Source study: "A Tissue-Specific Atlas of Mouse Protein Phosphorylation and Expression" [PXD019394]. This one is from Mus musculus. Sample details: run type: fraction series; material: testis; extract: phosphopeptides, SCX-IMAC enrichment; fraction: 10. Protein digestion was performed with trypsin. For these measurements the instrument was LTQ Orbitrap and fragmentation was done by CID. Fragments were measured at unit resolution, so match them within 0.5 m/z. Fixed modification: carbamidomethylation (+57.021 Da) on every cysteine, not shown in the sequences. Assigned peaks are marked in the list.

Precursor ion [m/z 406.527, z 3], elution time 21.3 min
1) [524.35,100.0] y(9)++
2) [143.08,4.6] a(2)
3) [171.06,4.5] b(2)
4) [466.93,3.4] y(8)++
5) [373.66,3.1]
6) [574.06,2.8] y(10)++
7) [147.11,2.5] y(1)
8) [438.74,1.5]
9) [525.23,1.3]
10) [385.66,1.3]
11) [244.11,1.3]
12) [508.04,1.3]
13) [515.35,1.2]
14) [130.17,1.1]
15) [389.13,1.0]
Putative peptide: AVDNPPRGS[+79.9663]PK
Chance of being right: 0.99
Alternative assignments: none
Modifications: phosphorylation on S9
Molecular formula: C48H81N16O19P
Matched intensity: 90%
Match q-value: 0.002
Protein's organism: Mus musculus
Precursor neutral mass: 1216.559 Da